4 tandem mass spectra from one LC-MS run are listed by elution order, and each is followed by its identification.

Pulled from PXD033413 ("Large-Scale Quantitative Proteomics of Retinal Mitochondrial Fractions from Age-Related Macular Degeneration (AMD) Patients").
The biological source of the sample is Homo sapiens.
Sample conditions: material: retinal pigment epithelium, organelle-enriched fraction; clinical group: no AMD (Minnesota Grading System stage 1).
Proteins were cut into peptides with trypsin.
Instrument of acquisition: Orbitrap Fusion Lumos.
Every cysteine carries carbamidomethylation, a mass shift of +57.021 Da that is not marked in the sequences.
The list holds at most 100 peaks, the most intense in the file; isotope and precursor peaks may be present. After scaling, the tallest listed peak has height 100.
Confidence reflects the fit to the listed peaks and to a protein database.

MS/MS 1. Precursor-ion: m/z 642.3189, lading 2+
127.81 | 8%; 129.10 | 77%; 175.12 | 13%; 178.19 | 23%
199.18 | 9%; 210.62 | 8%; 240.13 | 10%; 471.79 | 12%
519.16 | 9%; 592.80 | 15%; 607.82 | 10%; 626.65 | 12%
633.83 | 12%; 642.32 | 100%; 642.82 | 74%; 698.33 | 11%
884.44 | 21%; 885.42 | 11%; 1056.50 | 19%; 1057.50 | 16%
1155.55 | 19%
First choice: KGDVSVQEHER - 90%
Precursor error: -2.6 ppm
Protein: Contactin-3 (CNTN3, Q9P232)
Fragment annotation: y1 = 175.12; y5 = 698.33; y7 = 884.44; y10 = 1155.55; prec(2+) = 642.32; prec(2+) 13C = 642.82

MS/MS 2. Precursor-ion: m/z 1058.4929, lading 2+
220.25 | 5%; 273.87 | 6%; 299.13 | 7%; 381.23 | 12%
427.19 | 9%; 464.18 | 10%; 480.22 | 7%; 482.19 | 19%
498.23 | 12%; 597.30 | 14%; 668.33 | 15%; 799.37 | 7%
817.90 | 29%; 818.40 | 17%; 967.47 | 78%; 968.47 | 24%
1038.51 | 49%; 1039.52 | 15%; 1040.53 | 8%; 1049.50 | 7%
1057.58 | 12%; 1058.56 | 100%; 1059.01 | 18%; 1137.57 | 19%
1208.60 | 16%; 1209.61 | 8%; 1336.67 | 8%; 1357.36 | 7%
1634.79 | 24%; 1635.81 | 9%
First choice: [Gln->pyro-Glu]-QPDGTPGGSGAAVAPAAGQGSHSR - 90%
Precursor error: -0.8 ppm
Protein: Polypeptide N-acetylgalactosaminyltransferase 10 (GALNT10, Q86SR1)
Fragment annotation: y8 = 799.37; y10 = 967.47; y11 = 1038.51; y12 = 1137.57; y13 = 1208.60; y15 = 1336.67; y19 = 1634.79; y19(2+) = 817.90; b5 = 482.19; b5-18 = 464.18; prec-18(2+) = 1049.50; int PGGS = 299.13; int PGGSGA = 427.19; y19(2+) 13C = 818.40; y10 13C = 968.47; y11 13C = 1039.52; y13 13C = 1209.61; y19 13C = 1635.81

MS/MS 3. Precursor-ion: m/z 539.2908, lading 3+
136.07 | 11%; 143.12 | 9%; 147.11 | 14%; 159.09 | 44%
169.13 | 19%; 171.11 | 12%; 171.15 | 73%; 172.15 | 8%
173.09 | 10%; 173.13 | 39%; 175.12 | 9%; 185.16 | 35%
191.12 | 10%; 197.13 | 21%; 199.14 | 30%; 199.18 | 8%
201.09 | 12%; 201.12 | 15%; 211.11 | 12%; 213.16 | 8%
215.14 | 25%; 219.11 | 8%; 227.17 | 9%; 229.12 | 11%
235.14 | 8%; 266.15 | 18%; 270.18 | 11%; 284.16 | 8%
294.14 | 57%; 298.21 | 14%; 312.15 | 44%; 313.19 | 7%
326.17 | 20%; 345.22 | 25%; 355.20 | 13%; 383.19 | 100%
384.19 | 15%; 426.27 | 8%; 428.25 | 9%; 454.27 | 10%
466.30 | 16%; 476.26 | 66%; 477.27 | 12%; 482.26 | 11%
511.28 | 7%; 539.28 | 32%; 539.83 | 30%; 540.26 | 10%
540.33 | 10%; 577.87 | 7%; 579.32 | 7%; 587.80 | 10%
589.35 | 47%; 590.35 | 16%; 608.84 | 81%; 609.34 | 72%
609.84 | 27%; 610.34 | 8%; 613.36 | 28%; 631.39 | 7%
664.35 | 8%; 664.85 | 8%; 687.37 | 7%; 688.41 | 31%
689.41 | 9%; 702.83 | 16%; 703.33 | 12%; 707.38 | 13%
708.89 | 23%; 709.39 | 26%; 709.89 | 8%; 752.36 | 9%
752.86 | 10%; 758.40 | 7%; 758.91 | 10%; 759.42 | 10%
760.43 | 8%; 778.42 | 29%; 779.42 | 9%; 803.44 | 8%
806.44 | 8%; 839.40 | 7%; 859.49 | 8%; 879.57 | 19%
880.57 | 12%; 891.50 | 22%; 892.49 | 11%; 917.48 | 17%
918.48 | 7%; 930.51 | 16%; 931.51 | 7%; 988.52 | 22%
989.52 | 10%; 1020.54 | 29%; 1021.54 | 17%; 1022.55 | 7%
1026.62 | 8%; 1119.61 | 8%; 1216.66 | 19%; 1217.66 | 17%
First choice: ELWEKNGAVIMAVR - 99%
Precursor error: -2.9 ppm
Protein: Peroxiredoxin-like 2A (PRXL2A, Q9BRX8)
Fragment annotation: y1 = 175.12; y3 = 345.22; y4 = 476.26; y5 = 589.35; y6 = 688.41; y9 = 930.51; y12(2+) = 687.37; b7-18 = 839.40; a2 = 215.14; W immonium = 159.09; y4 13C = 477.27; y5 13C = 590.35; y6 13C = 689.41; y9 13C = 931.51
Likely interfering peptide: VVAEPVELAQEFRK [z=3] - y1 = 147.11; b2 = 199.14; b3 = 270.18; y4 = 579.32; y5 = 707.38; y6 = 778.42; y7 = 891.50; y8 = 1020.54; y9 = 1119.61; y10 = 1216.66

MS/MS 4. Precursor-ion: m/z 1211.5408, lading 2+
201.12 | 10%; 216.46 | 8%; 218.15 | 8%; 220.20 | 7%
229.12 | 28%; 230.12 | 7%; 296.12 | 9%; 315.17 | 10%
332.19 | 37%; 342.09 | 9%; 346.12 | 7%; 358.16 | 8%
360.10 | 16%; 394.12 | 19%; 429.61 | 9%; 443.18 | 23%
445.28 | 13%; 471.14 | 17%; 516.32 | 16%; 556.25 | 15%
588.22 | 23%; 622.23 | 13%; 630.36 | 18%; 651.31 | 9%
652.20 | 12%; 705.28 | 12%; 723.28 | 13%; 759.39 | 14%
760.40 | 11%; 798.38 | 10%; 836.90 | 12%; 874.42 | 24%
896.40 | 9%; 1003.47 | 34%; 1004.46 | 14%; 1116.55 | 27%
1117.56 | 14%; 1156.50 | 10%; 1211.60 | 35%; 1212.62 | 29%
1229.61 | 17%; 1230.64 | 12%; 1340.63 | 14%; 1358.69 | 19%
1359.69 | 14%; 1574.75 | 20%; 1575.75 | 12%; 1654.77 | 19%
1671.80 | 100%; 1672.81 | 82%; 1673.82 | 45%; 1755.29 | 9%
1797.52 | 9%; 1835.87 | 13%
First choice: VEEDDYPSEELLEDENAINAK - 99%
Precursor error: -1.5 ppm
Protein: Transport and Golgi organization protein 1 homolog (MIA3, Q5JRA6)
Fragment annotation: y2 = 218.15; y3 = 332.19; y4 = 445.28; y5 = 516.32; y6 = 630.36; y7 = 759.39; y8 = 874.42; y9 = 1003.47; y10 = 1116.55; y12 = 1358.69; y14 = 1574.75; y15 = 1671.80; b2 = 229.12; b3 = 358.16; b5 = 588.22; y3-17 = 315.17; y15-17 = 1654.77; a2 = 201.12; int EDD-18 = 342.09; int EDD = 360.10; int DDY = 394.12; int PSEE = 443.18; b2 13C = 230.12; y7 13C = 760.40; y12 13C = 1359.69; y14 13C = 1575.75; y15 13C = 1672.81; y15 13C2 = 1673.82